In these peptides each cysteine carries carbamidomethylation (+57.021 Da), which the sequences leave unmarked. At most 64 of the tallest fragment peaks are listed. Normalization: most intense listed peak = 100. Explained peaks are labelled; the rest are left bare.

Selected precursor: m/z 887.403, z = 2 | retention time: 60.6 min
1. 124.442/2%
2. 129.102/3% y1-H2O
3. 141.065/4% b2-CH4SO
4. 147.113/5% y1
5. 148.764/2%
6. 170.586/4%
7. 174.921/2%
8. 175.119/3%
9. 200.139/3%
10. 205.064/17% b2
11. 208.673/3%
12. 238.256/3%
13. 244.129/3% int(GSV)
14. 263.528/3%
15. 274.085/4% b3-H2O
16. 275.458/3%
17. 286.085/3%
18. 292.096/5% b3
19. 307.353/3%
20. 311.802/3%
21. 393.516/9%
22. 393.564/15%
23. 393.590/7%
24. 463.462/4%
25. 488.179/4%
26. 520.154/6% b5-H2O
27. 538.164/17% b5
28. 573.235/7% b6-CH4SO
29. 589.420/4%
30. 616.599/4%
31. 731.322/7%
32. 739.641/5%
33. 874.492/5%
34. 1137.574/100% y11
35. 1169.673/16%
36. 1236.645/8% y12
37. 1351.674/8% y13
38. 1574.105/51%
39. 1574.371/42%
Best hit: M[Oxidation]GSMDVPSTGSVSDFLK - 90%
Formula: C74H120N18O28S2 | Monoisotopic mass: 1772.7961 Da | Bonds covered: 6 of 16

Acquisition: Material from Schistosoma mansoni was analysed. Conditions of this sample: material: esophageal fragment of adult worm; time: adult, 45 days after mouse infection. Proteins were cut into peptides with trypsin. The experiment used Q Exactive HF as its mass spectrometer.